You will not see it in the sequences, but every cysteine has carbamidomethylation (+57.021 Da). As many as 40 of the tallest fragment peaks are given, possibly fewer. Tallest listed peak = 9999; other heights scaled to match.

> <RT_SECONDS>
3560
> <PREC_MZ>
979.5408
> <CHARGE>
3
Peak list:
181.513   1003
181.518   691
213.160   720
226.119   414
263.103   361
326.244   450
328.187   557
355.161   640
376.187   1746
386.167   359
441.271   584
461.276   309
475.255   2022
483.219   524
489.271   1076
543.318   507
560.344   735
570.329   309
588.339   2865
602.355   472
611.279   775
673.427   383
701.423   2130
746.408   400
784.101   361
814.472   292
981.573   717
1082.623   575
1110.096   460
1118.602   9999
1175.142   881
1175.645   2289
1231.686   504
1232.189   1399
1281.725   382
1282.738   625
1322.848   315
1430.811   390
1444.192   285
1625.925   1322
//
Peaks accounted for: int IV 213.16, int PQ 226.12, b2 263.10, int IVL 326.24, int DIV 328.19, int PQE 355.16, b3 376.19, int QEQ 386.17, int DIVL 441.27, b4 475.26, int PQEQ 483.22, a5 560.34, b5-18 570.33, b5 588.34, int PQEQQ 611.28, a6 673.43, b6 701.42, y9 981.57, y10 1082.62, y20-17^2 1110.10, y20^2 1118.60, y21^2 1175.14, y21^2+i 1175.65, y22^2 1231.69, y22^2+i 1232.19, y12 1282.74, y15 1625.93
Hits:
#1 FDIVLIPQEQQPVFSITPDKVQLGPK, 90%
Molecular formula: C137H218N32O39 | Precursor mass error: -1.8 ppm | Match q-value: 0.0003 | Protein match: Uncharacterized protein (CHLRE_01g025400v5, A0A2K3E6E5) | Position in protein: 954-979 | Organism: Chlamydomonas reinhardtii | Neutral mass: 2935.601 Da | Order not fixed by the main ion series: F1-D2, P7-Q11, P12-F14, S15-I16, P18-K26

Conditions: Organism: Chlamydomonas reinhardtii. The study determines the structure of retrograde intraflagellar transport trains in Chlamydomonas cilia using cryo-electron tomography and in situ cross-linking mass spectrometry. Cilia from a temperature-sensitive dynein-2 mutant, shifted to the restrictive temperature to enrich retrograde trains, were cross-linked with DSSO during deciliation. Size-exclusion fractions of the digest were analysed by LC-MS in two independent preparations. The sample: strain: CC-4422 (dhc1b-3, mt+); genotype: dhc1b-3 temperature-sensitive dynein-2 heavy chain mutant; material: cilia; treatment: 34 °C for 10 hours, in situ DSSO cross-linking; medium: Tris-acetate-phosphate (TAP); extract: DSSO cross-linked peptides, size exclusion chromatography fraction; fraction: SEC B2. Digestion: trypsin. MS/MS acquired on Orbitrap Eclipse.